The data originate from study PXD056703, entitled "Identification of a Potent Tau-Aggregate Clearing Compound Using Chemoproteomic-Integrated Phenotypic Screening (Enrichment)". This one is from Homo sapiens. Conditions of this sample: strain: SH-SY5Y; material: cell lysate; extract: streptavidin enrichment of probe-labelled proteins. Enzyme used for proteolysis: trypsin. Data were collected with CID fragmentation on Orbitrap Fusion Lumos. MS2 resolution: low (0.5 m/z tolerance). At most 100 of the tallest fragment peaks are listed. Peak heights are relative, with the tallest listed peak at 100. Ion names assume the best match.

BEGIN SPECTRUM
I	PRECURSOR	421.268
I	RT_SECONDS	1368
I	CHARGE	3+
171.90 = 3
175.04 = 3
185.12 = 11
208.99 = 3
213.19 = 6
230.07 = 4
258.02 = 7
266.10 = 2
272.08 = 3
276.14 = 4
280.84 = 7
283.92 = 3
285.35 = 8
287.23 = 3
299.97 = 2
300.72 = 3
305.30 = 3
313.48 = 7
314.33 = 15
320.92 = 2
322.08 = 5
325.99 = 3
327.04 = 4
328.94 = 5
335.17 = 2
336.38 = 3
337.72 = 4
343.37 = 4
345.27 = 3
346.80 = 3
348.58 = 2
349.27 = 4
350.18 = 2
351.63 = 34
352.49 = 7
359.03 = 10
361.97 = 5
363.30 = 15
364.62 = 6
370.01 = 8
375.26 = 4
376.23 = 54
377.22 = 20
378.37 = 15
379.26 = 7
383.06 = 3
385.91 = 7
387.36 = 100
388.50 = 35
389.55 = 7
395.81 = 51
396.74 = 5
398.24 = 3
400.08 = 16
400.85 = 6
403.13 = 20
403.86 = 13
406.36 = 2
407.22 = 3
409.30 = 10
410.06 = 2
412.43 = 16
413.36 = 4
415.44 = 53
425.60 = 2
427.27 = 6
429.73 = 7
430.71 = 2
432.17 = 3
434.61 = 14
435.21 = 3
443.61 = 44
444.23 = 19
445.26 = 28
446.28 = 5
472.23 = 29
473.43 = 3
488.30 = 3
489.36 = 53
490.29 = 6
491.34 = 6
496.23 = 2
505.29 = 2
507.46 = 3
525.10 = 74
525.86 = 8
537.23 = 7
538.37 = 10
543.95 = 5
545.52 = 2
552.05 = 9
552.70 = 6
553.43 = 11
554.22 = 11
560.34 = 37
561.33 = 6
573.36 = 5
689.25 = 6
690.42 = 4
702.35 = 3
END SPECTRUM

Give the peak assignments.
387.36 b5++, 376.23 y1+, 489.36 y2+, 415.44 prec-H2O+++, 443.61 b6++, 560.34 y3+, 351.63 b4++, 472.23 y2-NH3+, 445.26 b2+, 409.30 y5++, 490.29 y2+ 13C, 561.33 y3+ 13C, 446.28 b2+ 13C, 573.36 b3+, 702.35 b4+

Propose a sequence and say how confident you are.
1. SK[+229.1629]QEALK[+229.1629] | probable

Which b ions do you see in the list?
b2, b3, b4, b5 and b6.

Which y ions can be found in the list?
y1, y2, y3 and y5.